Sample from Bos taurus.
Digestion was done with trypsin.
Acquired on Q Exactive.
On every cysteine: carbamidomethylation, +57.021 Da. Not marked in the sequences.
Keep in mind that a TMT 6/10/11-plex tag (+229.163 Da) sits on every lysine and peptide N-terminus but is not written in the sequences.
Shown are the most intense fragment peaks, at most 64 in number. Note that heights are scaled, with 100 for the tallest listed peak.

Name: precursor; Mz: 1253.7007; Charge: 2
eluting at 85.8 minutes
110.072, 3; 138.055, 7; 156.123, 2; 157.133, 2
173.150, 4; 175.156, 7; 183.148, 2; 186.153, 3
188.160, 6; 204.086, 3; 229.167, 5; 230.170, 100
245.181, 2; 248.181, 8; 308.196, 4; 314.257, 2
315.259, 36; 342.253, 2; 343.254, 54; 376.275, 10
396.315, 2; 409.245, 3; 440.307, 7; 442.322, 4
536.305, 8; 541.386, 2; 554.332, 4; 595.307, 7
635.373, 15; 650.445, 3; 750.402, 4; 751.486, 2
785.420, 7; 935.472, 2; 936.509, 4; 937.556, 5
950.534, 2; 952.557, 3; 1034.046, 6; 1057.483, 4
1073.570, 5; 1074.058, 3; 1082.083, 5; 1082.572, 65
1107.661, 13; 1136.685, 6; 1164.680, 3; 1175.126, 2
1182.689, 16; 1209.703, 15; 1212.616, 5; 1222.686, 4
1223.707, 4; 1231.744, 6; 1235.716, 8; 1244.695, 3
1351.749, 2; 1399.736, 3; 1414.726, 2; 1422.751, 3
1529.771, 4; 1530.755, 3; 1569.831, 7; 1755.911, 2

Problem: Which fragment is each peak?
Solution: y(1)+ at 376.275, y(2)+ at 536.305, y(3)+ at 635.373, y(4)+ at 750.402, y(5)+ at 1107.661, y(6)+ at 1222.686, y(9)+ at 1569.831, y(9)++ at 785.420, y(11)+ at 1755.911, y(14)++ at 1034.046, y(15)++ at 1082.572, b(1)+ at 343.254, b(2)+ at 440.307, b(4)+ at 650.445, b(5)+ at 751.486, b(7)+ at 937.556, b(11)+ at 1399.736, b(13)++ at 936.509, y(15)-H2O++ at 1073.570, y(15)-NH3++ at 1074.058, a(1)+ at 315.259, parent-H2O++ at 1244.695, int PPL at 308.196, int PPLT at 409.245, int PPLTAD at 595.307, intact tag at 230.170

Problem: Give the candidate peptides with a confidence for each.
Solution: LPPLTADFAEDKDVCK
P(correct): 0.99

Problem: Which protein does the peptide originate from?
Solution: Albumin (ALB, P02769), residues 325 to 340.

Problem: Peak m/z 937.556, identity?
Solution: The ion observed at m/z 937.556 is b(7)+. It represents the first 7 residues (LPPLTAD), charge 1+.

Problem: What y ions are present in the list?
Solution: y1, y2, y3, y4, y5, y6, y9, y11, y14 and y15.

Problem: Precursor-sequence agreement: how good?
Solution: Theoretical m/z 1253.6952; mass error +4.4 ppm.